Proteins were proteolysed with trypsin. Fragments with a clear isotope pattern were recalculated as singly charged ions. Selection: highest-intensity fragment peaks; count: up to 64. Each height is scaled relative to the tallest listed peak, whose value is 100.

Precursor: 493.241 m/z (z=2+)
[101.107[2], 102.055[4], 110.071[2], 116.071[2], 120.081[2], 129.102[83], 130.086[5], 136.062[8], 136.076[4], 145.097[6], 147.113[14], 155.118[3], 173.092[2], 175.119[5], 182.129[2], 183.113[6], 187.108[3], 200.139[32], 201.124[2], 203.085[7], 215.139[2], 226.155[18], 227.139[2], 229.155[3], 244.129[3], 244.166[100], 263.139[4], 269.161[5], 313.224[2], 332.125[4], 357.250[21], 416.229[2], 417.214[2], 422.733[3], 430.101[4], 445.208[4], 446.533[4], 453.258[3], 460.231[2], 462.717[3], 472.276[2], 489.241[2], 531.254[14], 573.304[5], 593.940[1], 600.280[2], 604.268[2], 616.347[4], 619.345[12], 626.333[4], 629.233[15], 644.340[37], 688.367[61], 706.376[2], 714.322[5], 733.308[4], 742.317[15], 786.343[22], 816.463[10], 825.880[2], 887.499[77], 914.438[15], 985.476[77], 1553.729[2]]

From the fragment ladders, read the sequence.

The neutral mass is 984.467 Da for the 2+ precursor at m/z 493.241.

The y series goes from the C-terminus, and its starting value is water plus a proton (19.018):
y1 147.113: +128.095 = K
y2 244.166: +97.053 = P
y3 357.250: +113.084 = L/I
y4 472.276: +115.026 = D
y5 619.345: +147.069 = F
y6 786.343: +166.998 = S(+79.97)
y7 914.438: +128.095 = K
From the last y ion up to MH+: 71.04 = A

We read the b series from the N-terminus, starting from a proton (1.007):
b2 200.139: +199.132 = a gap that could be A + K
b(n) 629.233: +429.094 = a gap, not read here
b(n) 742.317: +113.084 = L/I
Remaining mass between the last b ion and MH+ - H2O: 225.15 = a gap that could be K + P

The peptide assignment is AKS(+79.97)FDIPK, for which the calculated mass is 984.468 Da. The masses do not tell L from I, so that choice is not read from the ladders.

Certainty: 99%
Assigned peaks:
imm(K): 101.107
imm(F): 120.081
y1-H2O+: 129.102
y1-NH3+: 130.086
y1+: 147.113
b2-H2O+: 182.129
b2-NH3+: 183.113
b2+: 200.139
y2-H2O+: 226.155
y2-NH3+: 227.139
y2+: 244.166
b3-H3PO4+: 269.161
y3+: 357.250
b4-H3PO4+: 416.229
int S(+79.97)FD: 430.101
y4+: 472.276
b5-H3PO4+: 531.254
y5+: 619.345
b5+: 629.233
b6-H3PO4+: 644.340
y6-H3PO4+: 688.367
a6+: 714.322
b6+: 742.317
y6+: 786.343
y7-H3PO4+: 816.463
y7+: 914.438
p+: 985.476